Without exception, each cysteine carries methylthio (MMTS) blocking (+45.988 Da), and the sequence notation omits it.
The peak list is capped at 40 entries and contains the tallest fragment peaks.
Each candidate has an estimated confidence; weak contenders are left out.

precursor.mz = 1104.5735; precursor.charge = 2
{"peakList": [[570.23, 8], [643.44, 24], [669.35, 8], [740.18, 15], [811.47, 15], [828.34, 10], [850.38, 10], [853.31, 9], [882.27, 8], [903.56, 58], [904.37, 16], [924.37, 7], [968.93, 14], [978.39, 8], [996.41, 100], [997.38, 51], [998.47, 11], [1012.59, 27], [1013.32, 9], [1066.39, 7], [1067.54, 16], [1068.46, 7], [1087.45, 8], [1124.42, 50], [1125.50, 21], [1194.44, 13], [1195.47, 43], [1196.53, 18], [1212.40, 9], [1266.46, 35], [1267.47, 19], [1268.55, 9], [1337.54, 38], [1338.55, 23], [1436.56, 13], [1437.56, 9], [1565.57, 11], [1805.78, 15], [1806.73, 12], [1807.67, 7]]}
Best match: LASMPSGGAVAAAGAPAGGAPAAEKK
Match probability: 0.99
Molecular formula: C94H158N28O31S | Calculated monoisotopic mass: 2207.1369 Da | Mass error: -2.0 ppm | Share of listed intensity explained: 88% | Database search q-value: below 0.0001 | Measured neutral mass: 2207.132 Da
Explained peaks:
828.34 y9
996.41 y11
1067.54 y12
1124.42 y13
1195.47 y14
1266.46 y15
1337.54 y16
669.35 y16 2+
1436.56 y17
811.47 y20 2+
1805.78 y22
903.56 y22 2+
968.93 y23 2+
1012.59 y24 2+
1013.32 b12
1212.40 b15
1437.56 b18
1565.57 b20
882.27 y10-NH3
978.39 y11-H2O
570.23 b6-NH3
853.31 b10-H2O
924.37 b11-H2O
1066.39 b13-H2O
1194.44 b15-H2O
997.38 y11 iso1
1068.46 y12 iso1
1125.50 y13 iso1
1196.53 y14 iso1
1267.47 y15 iso1
1338.55 y16 iso1
1806.73 y22 iso1

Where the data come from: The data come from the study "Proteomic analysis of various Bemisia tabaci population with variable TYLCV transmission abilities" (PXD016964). Origin (species): Bemisia tabaci. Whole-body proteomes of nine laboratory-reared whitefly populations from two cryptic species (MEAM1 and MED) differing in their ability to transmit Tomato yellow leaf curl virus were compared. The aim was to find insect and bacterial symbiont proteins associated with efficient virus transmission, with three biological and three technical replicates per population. Adults ground in liquid nitrogen, TCA-acetone precipitation, urea solubilisation, DTT reduction, MMTS blocking, trypsin digestion, SPE desalting; nanoLC C18 on LTQ Orbitrap Velos, top-10 DDA, triplicate injections with blanks. Conditions of this sample: material: whole adult insects; medium: cotton seedlings. The digest was prepared with trypsin. The instrument was LTQ Orbitrap Velos. Low-resolution MS/MS; allow 0.5 m/z on fragment masses.